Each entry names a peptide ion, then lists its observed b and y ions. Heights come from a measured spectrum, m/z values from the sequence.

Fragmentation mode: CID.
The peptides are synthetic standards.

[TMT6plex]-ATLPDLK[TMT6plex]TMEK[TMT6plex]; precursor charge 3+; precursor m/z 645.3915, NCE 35
301.207 / 4 = b1
376.276 / 7 = y1
402.255 / 5 = b2
505.318 / 2 = y2
515.339 / 9 = b3
547.836 / 3 = y5^2
599.384 / 6 = b7^2
604.378 / 100 = y6^2
612.392 / 2 = b4
710.418 / 17 = y8^2
715.428 / 4 = b9^2
727.419 / 36 = b5
737.406 / 5 = y4
766.960 / 5 = y9^2
779.949 / 7 = b10^2
817.484 / 10 = y10^2
840.503 / 1 = b6

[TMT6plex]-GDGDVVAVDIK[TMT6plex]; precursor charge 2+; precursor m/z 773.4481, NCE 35
287.192 / 3 = b1
376.276 / 20 = y1
402.219 / 21 = b2
459.240 / 3 = b3
489.360 / 100 = y2
544.332 / 2 = y8^2
572.842 / 13 = y9^2
574.267 / 70 = b4
604.387 / 20 = y3
673.335 / 31 = b5
703.455 / 10 = y4
843.441 / 17 = b7
873.561 / 16 = y6
942.509 / 17 = b8
972.629 / 43 = y7
1057.536 / 97 = b9
1087.656 / 2 = y8
1144.677 / 21 = y9
1170.620 / 8 = b10
1259.704 / 3 = y10

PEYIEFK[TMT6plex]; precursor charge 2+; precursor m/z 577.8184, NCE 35
227.103 / 21 = b2
376.276 / 57 = y1
390.166 / 45 = b3
464.771 / 4 = y5^2
503.250 / 35 = b4
523.344 / 85 = y2
529.292 / 5 = y6^2
632.293 / 34 = b5
652.387 / 100 = y3
765.471 / 42 = y4
779.361 / 22 = b6
928.534 / 42 = y5
1057.577 / 2 = y6

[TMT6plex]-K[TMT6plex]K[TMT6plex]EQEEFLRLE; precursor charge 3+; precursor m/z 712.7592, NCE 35
417.246 / 20 = y3
472.847 / 20 = b2^2
530.330 / 20 = y4
537.368 / 93 = b3^2
587.428 / 47 = b1
601.397 / 40 = b4^2
665.919 / 93 = b5^2
677.398 / 80 = y5
730.440 / 93 = b6^2
775.425 / 33 = y10^2
803.974 / 93 = b7^2
806.441 / 53 = y6
860.516 / 100 = b8^2
935.483 / 20 = y7
1063.542 / 40 = y8
1192.584 / 7 = y9